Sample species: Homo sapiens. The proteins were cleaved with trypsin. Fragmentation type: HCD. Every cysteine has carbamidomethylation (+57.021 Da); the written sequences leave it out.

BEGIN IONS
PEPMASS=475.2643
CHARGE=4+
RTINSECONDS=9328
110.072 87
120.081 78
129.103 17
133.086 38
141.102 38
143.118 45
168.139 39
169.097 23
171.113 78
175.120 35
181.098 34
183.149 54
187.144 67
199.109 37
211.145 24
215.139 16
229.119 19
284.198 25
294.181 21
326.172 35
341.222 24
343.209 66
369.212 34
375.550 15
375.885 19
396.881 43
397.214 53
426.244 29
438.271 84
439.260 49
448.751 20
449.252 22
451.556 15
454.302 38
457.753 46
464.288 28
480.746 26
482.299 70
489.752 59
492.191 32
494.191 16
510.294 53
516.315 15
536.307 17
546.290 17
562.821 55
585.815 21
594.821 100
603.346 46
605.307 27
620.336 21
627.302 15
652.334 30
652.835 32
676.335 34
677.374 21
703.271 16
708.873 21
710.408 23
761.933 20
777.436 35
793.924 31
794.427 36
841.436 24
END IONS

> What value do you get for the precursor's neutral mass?
The neutral mass is 1897.028 Da, from (m/z − 1.00728) × 4.

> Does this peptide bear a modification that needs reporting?
Yes. What should be reported: oxidation on M14.

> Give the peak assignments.
y1 +R at 175.120; y3 +PA at 343.209; y5 +HM(ox) at 627.302; y7 +TL at 841.436; y8²⁺ +H at 489.752; y9²⁺ +L at 546.290; y10²⁺ +P at 594.821; y10³⁺ at 396.881; y11²⁺ +D at 652.334; y12²⁺ +I at 708.873; y14²⁺ +GL at 793.924; b2 +PT at 199.109; b4 +LG at 369.212; b5 +L at 482.299; b7 +ID at 710.408; y4-CH4SO at 426.244; y7-CH4SO at 777.436; y8-CH4SO²⁺ at 457.753; y8-H2O²⁺ at 480.746; y10-CH4SO²⁺ at 562.821; y10-H2O²⁺ at 585.815; y11-CH4SO²⁺ at 620.336; y14-CH4SO²⁺ at 761.933; b2-H2O at 181.098; b3-H2O at 294.181; b5-H2O at 464.288; a2 at 171.113; a3 at 284.198; a5 at 454.302; int(PA-CO) at 141.102; int(PA) at 169.097; int(PL-CO) at 183.149; int(TL-CO) at 187.144; int(PL) at 211.145; int(TL) at 215.139; int(ID) at 229.119; int(IDP) at 326.172; int(PLHT) at 449.252; imm(H) at 110.072; y10³⁺ 13C at 397.214; y11²⁺ 13C at 652.835; y14²⁺ 13C at 794.427

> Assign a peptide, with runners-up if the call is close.
PTLGLIDPLHTLHM(ox)PAR [99%]

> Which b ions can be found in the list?
b2, b4, b5 and b7.